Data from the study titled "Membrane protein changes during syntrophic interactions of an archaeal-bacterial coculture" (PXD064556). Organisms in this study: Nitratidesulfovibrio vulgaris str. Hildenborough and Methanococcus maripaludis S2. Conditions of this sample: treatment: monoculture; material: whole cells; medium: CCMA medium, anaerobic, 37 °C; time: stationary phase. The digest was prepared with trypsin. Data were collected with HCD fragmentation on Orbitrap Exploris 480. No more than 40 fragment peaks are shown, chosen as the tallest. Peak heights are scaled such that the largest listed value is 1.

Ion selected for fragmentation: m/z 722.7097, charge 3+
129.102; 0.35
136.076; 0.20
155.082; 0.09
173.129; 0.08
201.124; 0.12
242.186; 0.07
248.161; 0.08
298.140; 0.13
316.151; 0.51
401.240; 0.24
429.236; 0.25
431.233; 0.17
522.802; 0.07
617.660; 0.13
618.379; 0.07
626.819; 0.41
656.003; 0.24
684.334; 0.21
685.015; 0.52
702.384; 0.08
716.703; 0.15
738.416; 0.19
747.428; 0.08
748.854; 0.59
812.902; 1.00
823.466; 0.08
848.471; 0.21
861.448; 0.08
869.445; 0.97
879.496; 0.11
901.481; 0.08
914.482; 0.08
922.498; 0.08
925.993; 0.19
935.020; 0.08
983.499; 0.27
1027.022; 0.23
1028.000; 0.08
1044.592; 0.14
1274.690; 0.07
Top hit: LSDILKEDYIDREVGSGTR (weak); alternatively LSDLLKEDYIDREVGSGTR (weak)
Fragment ions, assuming the first: 861.448: y8 | 431.233: y8++ | 626.819: y11++ | 684.334: y12++ | 748.854: y13++ | 812.902: y14++ | 869.445: y15++ | 925.993: y16++ | 617.660: y16+++ | 983.499: y17++ | 656.003: y17+++ | 1027.022: y18++ | 685.015: y18+++ | 201.124: b2 | 316.151: b3 | 429.236: b4 | 914.482: b8 | 298.140: b3-H2O | 173.129: a2 | 401.240: a4 | 716.703: precursor-H2O+++ | 242.186: int LK | 136.076: immonium Y
Probable co-eluting peptide: GPVKINEYTQIELKTEPVTELKETK/4 at m/z 722.65, with 155.082: b2 | 248.161: y2 | 738.416: b7 | 747.428: y6 | 848.471: y7 | 901.481: b8 | 1044.592: y9 | 1274.690: y11